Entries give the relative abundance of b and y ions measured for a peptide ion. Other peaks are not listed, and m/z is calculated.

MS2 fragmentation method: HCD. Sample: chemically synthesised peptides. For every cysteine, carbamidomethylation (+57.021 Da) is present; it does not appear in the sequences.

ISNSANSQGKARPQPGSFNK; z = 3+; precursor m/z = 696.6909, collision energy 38
[
147.11;40 <y1+>
201.12;63 <b2+>
261.16;60 <y2+>
408.22;22 <y3+>
649.33;100 <y6+>
720.37;20 <b14++>
751.40;54 <y14++>
808.42;51 <y15++>
843.94;32 <y16++>
874.44;51 <y8+>
887.45;41 <y17++>
987.99;40 <y19++>
1101.58;41 <y10+>
1286.70;34 <y12+>
]

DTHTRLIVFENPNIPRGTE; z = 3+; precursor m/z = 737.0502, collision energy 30
[
148.06;59 <y1+>
217.08;17 <b2+>
249.11;13 <y2+>
362.69;28 <b6++>
419.23;42 <b7++>
442.24;57 <y8++>
462.23;7 <y4+>
468.77;69 <b8++>
542.30;27 <b9++>
559.28;79 <y5+>
606.82;34 <b10++>
637.31;14 <y11++>
663.84;31 <b11++>
672.37;56 <y6+>
712.37;9 <b12++>
724.37;26 <b6+>
769.39;7 <b13++>
786.41;29 <y7+>
837.46;27 <b7+>
883.46;100 <y8+>
936.53;41 <b8+>
952.51;11 <b16++>
997.51;27 <y9+>
1083.59;16 <b9+>
1126.55;14 <y10+>
1212.64;24 <b10+>
1326.68;16 <b11+>
]

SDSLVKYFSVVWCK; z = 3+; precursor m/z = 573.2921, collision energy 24
[
147.11;3 <y1+>
203.07;33 <b2+>
247.12;1 <y3++>
290.10;12 <b3+>
296.65;14 <y4++>
307.14;11 <y2+>
346.18;5 <y5++>
389.70;2 <y6++>
403.18;5 <b4+>
463.23;2 <y7++>
470.74;1 <b8++>
493.22;53 <y3+>
502.25;9 <b5+>
514.26;3 <b9++>
563.79;1 <b10++>
592.29;73 <y4+>
608.81;16 <y9++>
630.35;2 <b6+>
658.35;32 <y10++>
691.36;20 <y5+>
714.89;16 <y11++>
758.41;100 <y12++>
778.39;29 <y6+>
793.41;12 <b7+>
815.92;8 <y13++>
925.46;6 <y7+>
940.48;7 <b8+>
1027.51;15 <b9+>
1088.52;8 <y8+>
1126.58;11 <b10+>
1216.62;1 <y9+>
1225.65;1 <b11+>
]

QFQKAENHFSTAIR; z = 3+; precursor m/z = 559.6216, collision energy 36
[
175.12;33 <y1+>
276.13;12 <b2+>
359.24;13 <y3+>
404.19;17 <b3+>
416.23;15 <y7++>
423.71;3 <b7++>
460.29;20 <y4+>
473.25;4 <y8++>
547.32;100 <y5+>
573.29;19 <y10++>
637.34;16 <y11++>
694.39;81 <y6+>
831.45;19 <y7+>
945.49;4 <y8+>
1074.53;5 <y9+>
1145.57;12 <y10+>
]

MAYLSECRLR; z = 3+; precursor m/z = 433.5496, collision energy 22
[
175.12;1 <y1+>
203.08;12 <b2+>
288.20;1 <y2+>
302.67;3 <y4++>
366.15;2 <b3+>
367.19;1 <y5++>
410.71;10 <y6++>
467.25;18 <y7++>
479.23;1 <b4+>
548.78;100 <y8++>
584.30;85 <y9++>
604.33;1 <y4+>
820.41;1 <y6+>
]

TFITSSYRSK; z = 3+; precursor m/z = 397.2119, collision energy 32
[
147.11;8 <y1+>
234.14;3 <y2+>
249.12;23 <b2+>
277.16;1 <y4++>
320.67;6 <y5++>
362.21;2 <b3+>
364.19;19 <y6++>
390.25;6 <y3+>
414.71;30 <y7++>
471.26;6 <y8++>
553.31;16 <y4+>
640.34;43 <y5+>
727.37;100 <y6+>
828.42;91 <y7+>
941.51;2 <y8+>
]

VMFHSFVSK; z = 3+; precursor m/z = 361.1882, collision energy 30
[
147.11;73 <y1+>
231.12;9 <b2+>
234.14;90 <y2+>
333.21;24 <y3+>
352.69;100 <y6++>
426.22;43 <y7++>
480.28;23 <y4+>
491.74;13 <y8++>
567.31;85 <y5+>
704.37;56 <y6+>
749.34;7 <b6+>
851.44;16 <y7+>
]

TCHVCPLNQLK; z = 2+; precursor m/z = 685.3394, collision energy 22
[
147.11;5 <y1+>
262.09;5 <b2+>
399.14;26 <b3+>
498.21;28 <b4+>
502.30;3 <y4+>
554.80;100 <y9++>
555.74;6 <b9++>
612.29;5 <b10++>
634.82;6 <y10++>
658.24;23 <b5+>
712.44;24 <y6+>
872.47;40 <y7+>
971.53;27 <y8+>
982.42;5 <b8+>
1108.59;19 <y9+>
1110.48;5 <b9+>
]

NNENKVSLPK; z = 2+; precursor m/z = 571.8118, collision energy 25
[
147.11;5 <y1+>
229.09;18 <b2+>
244.17;100 <y2+>
357.25;8 <y3+>
358.14;9 <b3+>
393.25;1 <y7++>
393.69;1 <b7++>
444.28;17 <y4+>
450.23;1 <b8++>
457.77;4 <y8++>
472.18;5 <b4+>
498.76;1 <b9++>
514.79;28 <y9++>
543.35;14 <y5+>
600.27;3 <b5+>
671.45;6 <y6+>
699.34;8 <b6+>
785.49;16 <y7+>
786.37;4 <b7+>
899.46;33 <b8+>
914.53;16 <y8+>
996.51;1 <b9+>
1028.57;1 <y9+>
]

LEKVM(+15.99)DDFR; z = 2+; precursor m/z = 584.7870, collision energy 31
[
175.12;6 <y1+>
243.13;17 <b2+>
322.19;100 <y2+>
371.23;7 <b3+>
399.68;1 <y6++>
437.21;12 <y3+>
463.72;65 <y7++>
470.30;21 <b4+>
528.24;21 <y8++>
552.24;10 <y4+>
617.33;3 <b5+>
699.28;36 <y5+>
732.36;4 <b6+>
798.35;47 <y6+>
847.39;19 <b7+>
926.44;26 <y7+>
1055.48;4 <y8+>
]

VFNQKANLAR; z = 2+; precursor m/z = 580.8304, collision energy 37
[
175.12;31 <y1+>
246.16;11 <y2+>
247.14;26 <b2+>
336.71;9 <y6++>
359.24;7 <y3+>
361.19;7 <b3+>
400.74;3 <y7++>
457.76;19 <y8++>
458.26;4 <b8++>
473.28;26 <y4+>
489.25;1 <b4+>
531.30;24 <y9++>
544.32;100 <y5+>
672.42;68 <y6+>
800.47;42 <y7+>
914.52;69 <y8+>
915.50;17 <b8+>
1061.59;8 <y9+>
]